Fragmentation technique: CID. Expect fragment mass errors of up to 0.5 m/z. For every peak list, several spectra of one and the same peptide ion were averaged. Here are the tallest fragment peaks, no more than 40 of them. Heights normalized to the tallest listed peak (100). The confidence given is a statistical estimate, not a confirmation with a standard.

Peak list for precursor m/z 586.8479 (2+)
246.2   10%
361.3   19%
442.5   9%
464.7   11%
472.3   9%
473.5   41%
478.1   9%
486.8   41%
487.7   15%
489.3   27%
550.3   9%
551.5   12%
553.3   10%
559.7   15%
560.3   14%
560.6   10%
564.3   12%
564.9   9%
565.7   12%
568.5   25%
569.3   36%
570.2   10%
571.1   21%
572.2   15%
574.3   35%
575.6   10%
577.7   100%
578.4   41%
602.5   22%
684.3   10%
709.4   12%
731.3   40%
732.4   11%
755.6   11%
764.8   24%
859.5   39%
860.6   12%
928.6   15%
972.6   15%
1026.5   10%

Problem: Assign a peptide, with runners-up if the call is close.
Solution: LSLQEIQTLK
Conf.: 99%

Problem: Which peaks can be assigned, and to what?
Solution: y3 361.3; y4-NH3 472.3; y8 2+ 486.8; y4 489.3; b5-H2O 553.3; precursor-H2O 2+ 577.7; y5 602.5; b6 684.3; y6 731.3; y6 M+1 732.4; y7 859.5; y7 M+1 860.6; y8 972.6; b9 1026.5

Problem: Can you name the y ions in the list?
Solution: y3, y4, y5, y6, y7 and y8.

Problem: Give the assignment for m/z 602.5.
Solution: Assignment for m/z 602.5: y5, i.e. the last 5 residues (IQTLK), charge 1+.

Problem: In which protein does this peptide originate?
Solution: Iron-sulfur assembly protein 1 (isa1, P78859), residues 24 to 33.